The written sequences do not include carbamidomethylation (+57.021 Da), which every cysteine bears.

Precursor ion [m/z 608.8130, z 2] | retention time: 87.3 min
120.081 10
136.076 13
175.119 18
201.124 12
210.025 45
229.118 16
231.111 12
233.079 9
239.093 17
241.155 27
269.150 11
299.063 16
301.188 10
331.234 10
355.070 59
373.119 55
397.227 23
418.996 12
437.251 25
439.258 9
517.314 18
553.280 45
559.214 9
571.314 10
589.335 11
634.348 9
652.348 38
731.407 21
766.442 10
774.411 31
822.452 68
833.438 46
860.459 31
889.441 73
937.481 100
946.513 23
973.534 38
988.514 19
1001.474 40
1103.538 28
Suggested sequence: LDVDEQWLAK
Confidence: 0.99
Modifications: none
Elemental formula: C55H85N13O18
Monoisotopic mass: 1215.6136 Da
Organism: Chlamydomonas reinhardtii
Order not shown by the fragments: E5-Q6, L8-K10
Peak identities: a_2 (201.124), b_2 (229.118), y_3 (331.234), y_4 (517.314), y_6 (774.411), y_7 (889.441), y_8 (988.514), y_9 (1103.538)

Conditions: The origin of the sample is Chlamydomonas reinhardtii. Sample details: material: isolated lipid droplets; treatment: nitrogen starvation; genotype: abhd1-1 knockout. Protein digestion was performed with trypsin. Instrument | Q Exactive HF.